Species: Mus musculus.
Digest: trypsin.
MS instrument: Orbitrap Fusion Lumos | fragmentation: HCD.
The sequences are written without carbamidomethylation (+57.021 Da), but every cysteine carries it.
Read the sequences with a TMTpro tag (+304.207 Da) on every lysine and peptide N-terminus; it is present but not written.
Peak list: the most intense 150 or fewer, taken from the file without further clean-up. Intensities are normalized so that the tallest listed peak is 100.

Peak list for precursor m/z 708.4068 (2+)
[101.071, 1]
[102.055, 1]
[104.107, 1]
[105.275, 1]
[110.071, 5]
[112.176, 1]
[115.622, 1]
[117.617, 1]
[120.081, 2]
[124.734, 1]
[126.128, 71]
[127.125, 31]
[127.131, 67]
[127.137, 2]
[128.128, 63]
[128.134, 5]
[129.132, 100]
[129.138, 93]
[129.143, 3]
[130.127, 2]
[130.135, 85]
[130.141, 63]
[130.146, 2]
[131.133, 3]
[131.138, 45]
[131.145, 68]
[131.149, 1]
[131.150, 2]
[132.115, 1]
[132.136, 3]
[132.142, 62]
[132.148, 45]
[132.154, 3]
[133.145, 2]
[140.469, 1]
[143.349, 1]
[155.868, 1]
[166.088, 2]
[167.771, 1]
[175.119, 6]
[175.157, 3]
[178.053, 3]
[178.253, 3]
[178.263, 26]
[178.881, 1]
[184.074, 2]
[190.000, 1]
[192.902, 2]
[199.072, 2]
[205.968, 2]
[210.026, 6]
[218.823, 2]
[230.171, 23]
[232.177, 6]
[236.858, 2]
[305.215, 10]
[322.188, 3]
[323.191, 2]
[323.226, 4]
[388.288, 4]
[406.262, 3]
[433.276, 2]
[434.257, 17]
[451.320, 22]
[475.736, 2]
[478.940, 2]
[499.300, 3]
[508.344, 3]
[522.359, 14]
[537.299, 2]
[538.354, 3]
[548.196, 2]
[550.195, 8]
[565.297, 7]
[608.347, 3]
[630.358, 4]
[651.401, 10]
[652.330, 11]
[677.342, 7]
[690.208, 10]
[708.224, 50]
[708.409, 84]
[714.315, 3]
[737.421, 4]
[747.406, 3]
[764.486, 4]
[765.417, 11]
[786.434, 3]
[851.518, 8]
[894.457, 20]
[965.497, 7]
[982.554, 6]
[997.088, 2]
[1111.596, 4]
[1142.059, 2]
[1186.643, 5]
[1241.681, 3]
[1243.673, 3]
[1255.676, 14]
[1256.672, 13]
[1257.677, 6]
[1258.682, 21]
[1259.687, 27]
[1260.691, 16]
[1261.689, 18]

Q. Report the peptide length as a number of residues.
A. 7 residues long.

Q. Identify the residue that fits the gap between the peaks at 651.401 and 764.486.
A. Difference 113.085, in line with leucine or isoleucine (L/I) (residue mass 113.084).

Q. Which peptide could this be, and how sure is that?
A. EMSLEAK, 0.99

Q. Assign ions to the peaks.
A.
102.055,imm. E
126.128,tag reporter
127.125,tag reporter
127.131,tag reporter
127.137,tag reporter
128.128,tag reporter
128.134,tag reporter
129.132,tag reporter
129.138,tag reporter
129.143,tag reporter
130.135,tag reporter
130.141,tag reporter
130.146,tag reporter
131.133,tag reporter
131.138,tag reporter
131.145,tag reporter
131.149,tag reporter
131.150,tag reporter
132.136,tag reporter
132.142,tag reporter
132.148,tag reporter
132.154,tag reporter
133.145,tag reporter
305.215,intact tag
406.262,a(1)
434.257,b(1)
451.320,y(1)
522.359,y(2)
537.299,a(2)
565.297,b(2)
651.401,y(3)
652.330,b(3)
708.409,prec^2
737.421,a(4)
747.406,b(4)-H2O
764.486,y(4)
765.417,b(4)
851.518,y(5)
894.457,b(5)
965.497,b(6)
982.554,y(6)